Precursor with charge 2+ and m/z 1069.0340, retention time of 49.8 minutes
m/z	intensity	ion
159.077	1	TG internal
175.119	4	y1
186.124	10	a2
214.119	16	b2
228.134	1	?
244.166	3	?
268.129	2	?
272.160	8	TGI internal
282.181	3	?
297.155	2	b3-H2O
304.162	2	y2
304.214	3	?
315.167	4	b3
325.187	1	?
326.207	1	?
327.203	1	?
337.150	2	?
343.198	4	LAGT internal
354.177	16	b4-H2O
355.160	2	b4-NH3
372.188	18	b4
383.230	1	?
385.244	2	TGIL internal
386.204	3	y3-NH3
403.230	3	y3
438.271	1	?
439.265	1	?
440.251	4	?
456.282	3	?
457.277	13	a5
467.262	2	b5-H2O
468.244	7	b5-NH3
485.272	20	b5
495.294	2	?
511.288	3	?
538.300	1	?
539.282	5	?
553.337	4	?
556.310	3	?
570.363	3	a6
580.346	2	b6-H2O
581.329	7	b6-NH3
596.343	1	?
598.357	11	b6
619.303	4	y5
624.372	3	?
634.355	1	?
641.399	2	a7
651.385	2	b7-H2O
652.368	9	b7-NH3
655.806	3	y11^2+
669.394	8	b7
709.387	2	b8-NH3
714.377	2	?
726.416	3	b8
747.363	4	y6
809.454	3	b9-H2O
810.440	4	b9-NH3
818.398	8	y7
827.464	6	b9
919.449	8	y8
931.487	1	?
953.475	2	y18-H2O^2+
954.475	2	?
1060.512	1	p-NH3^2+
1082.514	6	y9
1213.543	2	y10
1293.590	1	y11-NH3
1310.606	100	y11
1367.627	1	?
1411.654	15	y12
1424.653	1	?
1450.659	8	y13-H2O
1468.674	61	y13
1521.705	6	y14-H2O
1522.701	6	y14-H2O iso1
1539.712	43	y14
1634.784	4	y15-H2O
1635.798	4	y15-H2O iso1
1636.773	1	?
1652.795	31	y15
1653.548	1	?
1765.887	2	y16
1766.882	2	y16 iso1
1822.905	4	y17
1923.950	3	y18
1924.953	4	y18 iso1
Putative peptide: NVTGILAGTPMYTAQSEVER
How sure: 0.99
Mods: none
Theoretical neutral mass: 2136.0521 Da
Backbone bonds with an ion: 17 of 19
Protein: Circadian clock protein KaiC3 (kaiC3, P74503)
Order taken from the database: N1-V2, S16-E17

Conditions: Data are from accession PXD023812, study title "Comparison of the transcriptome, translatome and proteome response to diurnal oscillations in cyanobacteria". Sample from Synechocystis sp. PCC 6803 substr. GT-I. The proteins were cleaved with trypsin. For these measurements the instrument was Q Exactive HF and fragmentation was done by HCD.